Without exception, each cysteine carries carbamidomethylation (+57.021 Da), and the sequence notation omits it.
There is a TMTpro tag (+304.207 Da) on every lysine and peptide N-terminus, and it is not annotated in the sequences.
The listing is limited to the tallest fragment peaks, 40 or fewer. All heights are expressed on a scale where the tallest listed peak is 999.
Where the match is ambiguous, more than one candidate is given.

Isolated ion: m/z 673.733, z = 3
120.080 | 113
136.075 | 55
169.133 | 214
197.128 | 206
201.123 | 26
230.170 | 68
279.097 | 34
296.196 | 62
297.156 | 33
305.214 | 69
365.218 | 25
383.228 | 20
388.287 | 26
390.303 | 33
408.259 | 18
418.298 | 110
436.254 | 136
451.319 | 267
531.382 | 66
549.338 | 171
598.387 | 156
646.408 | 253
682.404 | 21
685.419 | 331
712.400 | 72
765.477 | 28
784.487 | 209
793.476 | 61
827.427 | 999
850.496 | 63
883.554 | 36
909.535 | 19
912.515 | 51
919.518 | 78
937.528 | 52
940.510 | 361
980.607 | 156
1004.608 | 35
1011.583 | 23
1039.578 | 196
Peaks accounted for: y1+ = 451.32, y2+ = 598.39, y3+ = 685.42, y4+ = 784.49, y5+ = 883.55, y6+ = 980.61, b1+ = 436.25, b2+ = 549.34, b3+ = 712.40, b4+ = 827.43, b5+ = 940.51, b6+ = 1039.58, a1+ = 408.26, a5+ = 912.52, a6+ = 1011.58, internal VP-CO = 169.13, internal VP = 197.13, internal YD = 279.10, internal VPV = 296.20, internal PVVS = 383.23, Imm-F = 120.08, Imm-Y = 136.08, tag ion = 305.21
Top candidate: MLYDIVPVVSFK
Posterior probability: 99%
Modified residues: only the fixed ones
Chemical formula: C84[13C]14H157N15[15N]4O23S
Calculated mass: 2018.1772 Da
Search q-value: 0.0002
Protein: Nucleotidyltransferase MB21D2 (Mb21d2, Q8C525)
Location: 168-179
Organism: Mus musculus
Residues the ladder does not order: none

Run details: Sample origin: Mus musculus. Experimental condition: material: chondrocytes; extract: total protein (unenriched); fraction: 11. Digestion of the proteins employed trypsin. Measurements were performed with Orbitrap Fusion Lumos as the instrument.